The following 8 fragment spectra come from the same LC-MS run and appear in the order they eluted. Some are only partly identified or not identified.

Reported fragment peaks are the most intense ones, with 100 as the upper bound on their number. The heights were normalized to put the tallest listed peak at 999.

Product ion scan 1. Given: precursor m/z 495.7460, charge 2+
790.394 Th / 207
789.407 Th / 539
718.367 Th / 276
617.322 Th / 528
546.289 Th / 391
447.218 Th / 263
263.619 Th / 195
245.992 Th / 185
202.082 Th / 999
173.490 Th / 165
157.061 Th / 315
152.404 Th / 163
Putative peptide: SNATAVENGK [0.99]
Modifications: none | Explained intensity: 71% | Cleavages seen: 5 of 9
Peak identities:
m/z 447.218: y4
m/z 546.289: y5
m/z 617.322: y6
m/z 718.367: y7
m/z 789.407: y8
m/z 202.082: b2

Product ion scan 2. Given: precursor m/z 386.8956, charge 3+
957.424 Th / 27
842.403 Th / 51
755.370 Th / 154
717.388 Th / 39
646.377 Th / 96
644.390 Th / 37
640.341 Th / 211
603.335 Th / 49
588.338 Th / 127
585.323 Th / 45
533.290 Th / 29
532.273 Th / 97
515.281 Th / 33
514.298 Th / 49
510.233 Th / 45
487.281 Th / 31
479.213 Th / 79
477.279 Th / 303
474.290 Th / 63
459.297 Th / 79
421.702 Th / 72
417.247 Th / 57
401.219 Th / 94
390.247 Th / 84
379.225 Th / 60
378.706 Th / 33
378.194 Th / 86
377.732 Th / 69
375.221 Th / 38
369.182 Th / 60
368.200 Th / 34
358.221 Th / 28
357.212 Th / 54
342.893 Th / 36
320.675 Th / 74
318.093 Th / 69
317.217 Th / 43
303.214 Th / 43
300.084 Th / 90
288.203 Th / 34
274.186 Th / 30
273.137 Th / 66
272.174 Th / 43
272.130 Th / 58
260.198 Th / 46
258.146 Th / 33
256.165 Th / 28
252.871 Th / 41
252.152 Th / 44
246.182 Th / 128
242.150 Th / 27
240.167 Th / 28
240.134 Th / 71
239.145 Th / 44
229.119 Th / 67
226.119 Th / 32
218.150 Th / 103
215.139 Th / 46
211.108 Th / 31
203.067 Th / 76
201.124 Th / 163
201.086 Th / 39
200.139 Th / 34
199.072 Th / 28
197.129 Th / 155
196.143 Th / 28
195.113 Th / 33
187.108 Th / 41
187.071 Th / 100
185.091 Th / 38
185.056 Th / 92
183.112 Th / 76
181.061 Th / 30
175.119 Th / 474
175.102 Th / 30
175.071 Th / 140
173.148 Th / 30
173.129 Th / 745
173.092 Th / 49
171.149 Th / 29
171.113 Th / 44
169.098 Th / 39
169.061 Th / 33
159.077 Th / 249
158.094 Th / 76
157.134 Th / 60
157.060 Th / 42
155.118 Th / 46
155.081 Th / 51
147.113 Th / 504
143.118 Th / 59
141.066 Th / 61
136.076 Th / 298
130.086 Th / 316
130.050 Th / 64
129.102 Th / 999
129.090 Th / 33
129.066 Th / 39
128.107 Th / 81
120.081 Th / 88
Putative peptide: KKPTTEVEVK [0.90]
Modifications: none | Explained intensity: 24% | Cleavages seen: 6 of 9
Peak identities:
m/z 147.113: y1
m/z 246.182: y2
m/z 375.221: y3
m/z 474.290: y4
m/z 603.335: y5
m/z 129.102: b2++
m/z 130.086: y1-NH3
m/z 357.212: y3-H2O
m/z 585.323: y5-H2O
m/z 240.167: b2-NH3

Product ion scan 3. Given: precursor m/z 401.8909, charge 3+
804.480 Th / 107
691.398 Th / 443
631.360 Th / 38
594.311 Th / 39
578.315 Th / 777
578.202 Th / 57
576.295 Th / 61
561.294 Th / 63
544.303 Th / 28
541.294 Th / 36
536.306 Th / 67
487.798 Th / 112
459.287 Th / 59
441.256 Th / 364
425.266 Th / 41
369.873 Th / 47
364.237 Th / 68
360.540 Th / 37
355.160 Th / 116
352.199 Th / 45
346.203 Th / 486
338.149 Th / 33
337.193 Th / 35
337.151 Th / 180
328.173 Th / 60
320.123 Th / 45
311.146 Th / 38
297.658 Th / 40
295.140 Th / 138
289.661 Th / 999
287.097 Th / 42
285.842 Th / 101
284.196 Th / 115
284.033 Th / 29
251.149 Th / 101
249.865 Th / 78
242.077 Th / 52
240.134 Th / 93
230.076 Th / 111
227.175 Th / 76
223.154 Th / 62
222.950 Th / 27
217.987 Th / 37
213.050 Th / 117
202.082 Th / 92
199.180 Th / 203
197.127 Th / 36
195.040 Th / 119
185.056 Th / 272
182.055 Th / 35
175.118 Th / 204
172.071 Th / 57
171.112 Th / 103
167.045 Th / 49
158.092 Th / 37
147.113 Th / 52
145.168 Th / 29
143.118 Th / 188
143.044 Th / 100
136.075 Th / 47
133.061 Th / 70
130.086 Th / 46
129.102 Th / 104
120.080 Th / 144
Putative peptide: DNGLLLHIH(+15.99)R [0.75] / something else [0.25]
Peak identities:
m/z 175.118: y1
m/z 328.173: y2
m/z 441.256: y3
m/z 578.315: y4
m/z 289.661: y4++
m/z 691.398: y5
m/z 346.203: y5++
m/z 804.480: y6
m/z 459.287: y7++
m/z 487.798: y8++
m/z 230.076: b2
m/z 287.097: b3
m/z 158.092: y1-NH3
m/z 311.146: y2-NH3
m/z 561.294: y4-NH3
m/z 536.306: y9-NH3++
m/z 213.050: b2-NH3
m/z 202.082: a2
m/z 143.118: int. GL-CO
m/z 171.112: int. GL
m/z 172.071: int. NG
m/z 199.180: int. LL-CO
m/z 223.154: int. LH-CO
m/z 227.175: int. LL
m/z 251.149: int. LH
m/z 284.196: int. GLL

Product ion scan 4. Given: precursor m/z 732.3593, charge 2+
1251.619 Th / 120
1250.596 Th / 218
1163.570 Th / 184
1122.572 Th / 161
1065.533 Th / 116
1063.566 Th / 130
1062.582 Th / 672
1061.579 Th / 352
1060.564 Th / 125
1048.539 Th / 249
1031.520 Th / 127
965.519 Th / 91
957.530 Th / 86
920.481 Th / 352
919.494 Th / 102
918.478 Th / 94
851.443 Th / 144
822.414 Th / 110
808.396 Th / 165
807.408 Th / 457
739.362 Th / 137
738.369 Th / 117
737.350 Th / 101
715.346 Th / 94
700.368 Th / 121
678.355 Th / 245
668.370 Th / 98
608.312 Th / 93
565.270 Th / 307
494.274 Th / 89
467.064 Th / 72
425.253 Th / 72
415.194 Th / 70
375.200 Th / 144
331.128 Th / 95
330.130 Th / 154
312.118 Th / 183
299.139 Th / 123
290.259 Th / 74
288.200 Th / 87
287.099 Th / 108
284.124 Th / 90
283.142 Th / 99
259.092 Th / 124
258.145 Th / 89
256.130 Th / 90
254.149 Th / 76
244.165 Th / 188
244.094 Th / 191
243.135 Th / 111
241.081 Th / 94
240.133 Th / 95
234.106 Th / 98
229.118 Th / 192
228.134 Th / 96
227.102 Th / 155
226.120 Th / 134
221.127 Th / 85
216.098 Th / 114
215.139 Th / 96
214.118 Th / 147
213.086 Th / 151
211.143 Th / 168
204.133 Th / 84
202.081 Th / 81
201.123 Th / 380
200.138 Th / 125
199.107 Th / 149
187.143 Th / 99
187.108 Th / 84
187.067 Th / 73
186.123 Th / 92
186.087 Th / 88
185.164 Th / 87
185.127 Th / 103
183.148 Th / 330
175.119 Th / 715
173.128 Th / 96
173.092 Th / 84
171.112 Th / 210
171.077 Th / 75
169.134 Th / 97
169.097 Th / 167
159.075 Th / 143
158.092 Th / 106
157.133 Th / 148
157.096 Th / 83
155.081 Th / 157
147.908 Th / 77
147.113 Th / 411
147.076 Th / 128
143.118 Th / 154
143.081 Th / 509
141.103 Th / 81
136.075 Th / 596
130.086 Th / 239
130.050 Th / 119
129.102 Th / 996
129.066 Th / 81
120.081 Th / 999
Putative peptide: AAASDQLEIW(+3.99)AER [0.90]
Modifications: oxidation to kynurenine on W10 | Explained intensity: 20% | Cleavages seen: 9 of 12
Peak identities:
m/z 175.119: y1
m/z 375.200: y3
m/z 565.270: y4
m/z 678.355: y5
m/z 920.481: y7
m/z 1048.539: y8
m/z 1163.570: y9
m/z 1250.596: y10
m/z 143.081: b2
m/z 214.118: b3
m/z 158.092: y1-NH3
m/z 1031.520: y8-NH3
m/z 283.142: b4-H2O
m/z 186.123: a3

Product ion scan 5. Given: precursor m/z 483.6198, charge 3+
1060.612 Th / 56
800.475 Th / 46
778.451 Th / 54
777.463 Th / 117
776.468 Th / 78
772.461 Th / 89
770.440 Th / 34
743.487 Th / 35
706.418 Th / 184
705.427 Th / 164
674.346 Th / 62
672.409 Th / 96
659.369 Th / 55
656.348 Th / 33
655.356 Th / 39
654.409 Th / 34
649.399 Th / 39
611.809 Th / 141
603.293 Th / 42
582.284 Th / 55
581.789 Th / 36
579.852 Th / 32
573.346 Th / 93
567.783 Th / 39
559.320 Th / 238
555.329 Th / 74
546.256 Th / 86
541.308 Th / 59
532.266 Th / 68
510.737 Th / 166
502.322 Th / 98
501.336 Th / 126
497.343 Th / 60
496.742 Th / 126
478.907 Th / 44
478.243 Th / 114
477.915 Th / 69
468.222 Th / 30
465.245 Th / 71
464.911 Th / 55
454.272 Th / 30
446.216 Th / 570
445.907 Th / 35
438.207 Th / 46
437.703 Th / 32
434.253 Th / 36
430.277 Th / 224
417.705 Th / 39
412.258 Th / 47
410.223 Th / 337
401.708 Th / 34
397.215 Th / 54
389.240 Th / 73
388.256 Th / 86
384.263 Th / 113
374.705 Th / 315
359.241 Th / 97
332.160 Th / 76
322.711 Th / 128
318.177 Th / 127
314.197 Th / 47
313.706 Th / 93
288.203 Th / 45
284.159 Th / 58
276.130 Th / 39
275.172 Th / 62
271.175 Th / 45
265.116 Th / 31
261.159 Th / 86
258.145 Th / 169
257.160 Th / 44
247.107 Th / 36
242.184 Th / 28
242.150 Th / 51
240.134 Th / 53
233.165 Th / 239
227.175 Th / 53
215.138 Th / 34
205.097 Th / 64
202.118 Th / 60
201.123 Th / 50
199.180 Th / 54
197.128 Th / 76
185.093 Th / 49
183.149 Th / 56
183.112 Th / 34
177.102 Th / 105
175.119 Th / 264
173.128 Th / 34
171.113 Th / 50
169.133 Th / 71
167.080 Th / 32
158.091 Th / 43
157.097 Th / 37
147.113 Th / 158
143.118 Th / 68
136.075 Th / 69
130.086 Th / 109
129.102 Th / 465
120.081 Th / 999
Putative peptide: no confident match

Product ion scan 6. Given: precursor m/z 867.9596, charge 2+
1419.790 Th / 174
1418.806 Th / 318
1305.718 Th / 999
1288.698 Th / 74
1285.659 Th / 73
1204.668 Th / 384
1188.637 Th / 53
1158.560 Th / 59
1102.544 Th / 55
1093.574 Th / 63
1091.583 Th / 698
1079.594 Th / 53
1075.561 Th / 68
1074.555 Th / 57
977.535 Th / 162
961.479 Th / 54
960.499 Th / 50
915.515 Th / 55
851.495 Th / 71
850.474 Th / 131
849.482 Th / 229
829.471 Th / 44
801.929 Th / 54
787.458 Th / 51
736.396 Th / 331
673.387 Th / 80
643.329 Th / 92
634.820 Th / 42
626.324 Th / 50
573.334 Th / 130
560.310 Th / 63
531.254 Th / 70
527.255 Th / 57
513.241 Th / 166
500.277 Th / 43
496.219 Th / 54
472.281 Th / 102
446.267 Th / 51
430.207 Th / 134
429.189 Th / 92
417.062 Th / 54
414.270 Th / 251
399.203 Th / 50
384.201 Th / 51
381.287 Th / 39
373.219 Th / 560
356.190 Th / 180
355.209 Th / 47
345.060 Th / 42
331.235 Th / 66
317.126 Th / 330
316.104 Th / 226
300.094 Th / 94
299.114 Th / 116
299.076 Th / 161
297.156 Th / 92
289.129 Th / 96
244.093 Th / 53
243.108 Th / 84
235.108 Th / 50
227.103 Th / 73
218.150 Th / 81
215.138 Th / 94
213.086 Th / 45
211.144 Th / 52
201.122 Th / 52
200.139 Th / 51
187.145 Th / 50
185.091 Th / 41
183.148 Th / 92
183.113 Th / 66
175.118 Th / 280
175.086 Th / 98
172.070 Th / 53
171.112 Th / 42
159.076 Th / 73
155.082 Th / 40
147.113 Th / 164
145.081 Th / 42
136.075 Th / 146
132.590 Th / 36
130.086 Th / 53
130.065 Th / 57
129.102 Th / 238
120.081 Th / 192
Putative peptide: NW(+15.99)ITINQLYTVPTR [0.75] / something else [0.25]
Peak identities:
m/z 175.118: y1
m/z 373.219: y3
m/z 472.281: y4
m/z 573.334: y5
m/z 736.396: y6
m/z 849.482: y7
m/z 977.535: y8
m/z 1091.583: y9
m/z 1204.668: y10
m/z 1305.718: y11
m/z 1418.806: y12
m/z 317.126: b2
m/z 430.207: b3
m/z 531.254: b4
m/z 355.209: y3-H2O
m/z 356.190: y3-NH3
m/z 1074.555: y9-NH3
m/z 1288.698: y11-NH3
m/z 801.929: y13-H2O++
m/z 299.114: b2-H2O
m/z 300.094: b2-NH3
m/z 513.241: b4-H2O
m/z 626.324: b5-H2O
m/z 289.129: a2
m/z 183.113: int. TV-H2O
m/z 187.145: int. IT-CO
m/z 201.122: int. TV
m/z 215.138: int. IT
m/z 243.108: int. NQ
m/z 136.075: Y immonium
m/z 1075.561: y9-NH3 isotope

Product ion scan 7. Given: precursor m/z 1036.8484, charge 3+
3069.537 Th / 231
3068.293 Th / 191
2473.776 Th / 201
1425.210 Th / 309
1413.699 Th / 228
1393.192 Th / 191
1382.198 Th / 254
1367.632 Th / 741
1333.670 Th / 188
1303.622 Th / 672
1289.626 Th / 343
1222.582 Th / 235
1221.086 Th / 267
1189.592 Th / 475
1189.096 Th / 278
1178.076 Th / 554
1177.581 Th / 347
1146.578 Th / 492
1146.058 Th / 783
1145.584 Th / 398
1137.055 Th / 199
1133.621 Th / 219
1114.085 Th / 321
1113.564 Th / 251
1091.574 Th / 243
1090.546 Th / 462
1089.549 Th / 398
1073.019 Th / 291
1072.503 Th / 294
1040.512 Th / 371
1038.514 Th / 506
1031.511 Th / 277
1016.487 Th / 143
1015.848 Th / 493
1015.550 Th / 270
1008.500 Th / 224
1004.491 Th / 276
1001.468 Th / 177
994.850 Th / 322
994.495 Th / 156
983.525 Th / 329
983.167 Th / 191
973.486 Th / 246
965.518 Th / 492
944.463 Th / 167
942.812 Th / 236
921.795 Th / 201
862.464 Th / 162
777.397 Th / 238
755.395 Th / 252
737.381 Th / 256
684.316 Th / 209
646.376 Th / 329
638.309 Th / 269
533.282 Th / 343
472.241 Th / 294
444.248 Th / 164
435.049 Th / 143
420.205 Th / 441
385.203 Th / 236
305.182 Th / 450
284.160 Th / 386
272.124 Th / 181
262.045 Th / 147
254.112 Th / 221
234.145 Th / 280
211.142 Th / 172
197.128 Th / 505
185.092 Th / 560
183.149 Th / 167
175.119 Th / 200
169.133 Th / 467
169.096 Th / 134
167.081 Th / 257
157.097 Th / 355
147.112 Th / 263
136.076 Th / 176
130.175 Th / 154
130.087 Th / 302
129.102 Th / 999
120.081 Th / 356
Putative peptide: VPSPSSLSPLPAFSM(+15.99)VKPMNM(+31.99)TDILDASK [0.25] / VPSPSSLSPLPAFSM(+15.99)VKPM(+31.99)NMTDILDASK [0.15] / something else [0.60]
The site of the modification is ambiguous.
Peak identities (first sequence):
m/z 147.112: y1
m/z 234.145: y2
m/z 305.182: y3
m/z 420.205: y4
m/z 646.376: y6
m/z 862.464: y8
m/z 1367.632: y12
m/z 684.316: y12++
m/z 1072.503: y19++
m/z 1177.581: y21++
m/z 1221.086: y22++
m/z 197.128: b2
m/z 284.160: b3
m/z 755.395: b8
m/z 965.518: b10
m/z 1133.621: b12
m/z 129.102: y1-H2O
m/z 130.087: y1-NH3
m/z 1040.512: y19-CH4SO++
m/z 1145.584: y21-CH4SO++
m/z 1189.096: y22-CH4SO++
m/z 737.381: b8-H2O
m/z 169.133: a2
m/z 254.112: int. SPS-H2O
m/z 272.124: int. SPS
m/z 472.241: int. PSSLS
m/z 120.081: F immonium
m/z 1178.076: y21++ isotope
m/z 1189.592: y22-CH4SO++ isotope

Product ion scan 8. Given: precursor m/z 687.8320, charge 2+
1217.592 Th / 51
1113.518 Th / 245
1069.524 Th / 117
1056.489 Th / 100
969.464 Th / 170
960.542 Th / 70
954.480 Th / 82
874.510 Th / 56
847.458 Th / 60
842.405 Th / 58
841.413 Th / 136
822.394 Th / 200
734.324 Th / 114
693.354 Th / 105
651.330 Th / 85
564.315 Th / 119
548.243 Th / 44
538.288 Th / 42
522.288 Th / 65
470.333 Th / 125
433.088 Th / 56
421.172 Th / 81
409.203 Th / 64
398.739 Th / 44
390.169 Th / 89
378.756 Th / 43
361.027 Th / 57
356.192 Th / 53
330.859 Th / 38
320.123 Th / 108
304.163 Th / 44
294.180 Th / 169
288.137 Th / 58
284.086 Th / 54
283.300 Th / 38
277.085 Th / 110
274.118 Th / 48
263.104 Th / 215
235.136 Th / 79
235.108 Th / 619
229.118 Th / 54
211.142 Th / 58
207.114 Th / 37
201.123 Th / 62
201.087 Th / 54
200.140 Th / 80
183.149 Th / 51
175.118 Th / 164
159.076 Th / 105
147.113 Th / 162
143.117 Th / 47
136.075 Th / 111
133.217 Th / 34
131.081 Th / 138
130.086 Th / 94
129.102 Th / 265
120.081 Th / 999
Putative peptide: GTFDLW(+3.99)ELDFK [0.90]
Modifications: oxidation to kynurenine on W6 | Explained intensity: 40% | Cleavages seen: 9 of 10
Peak identities:
m/z 147.113: y1
m/z 294.180: y2
m/z 409.203: y3
m/z 522.288: y4
m/z 651.330: y5
m/z 841.413: y6
m/z 954.480: y7
m/z 1069.524: y8
m/z 159.076: b2
m/z 421.172: b4
m/z 129.102: y1-H2O
m/z 130.086: y1-NH3
m/z 288.137: b3-H2O
m/z 131.081: a2
m/z 120.081: F immonium

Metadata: Biological source: Arabidopsis thaliana. The peptides result from digestion with trypsin. The spectra come from Orbitrap Exploris 480, and fragmentation was by HCD.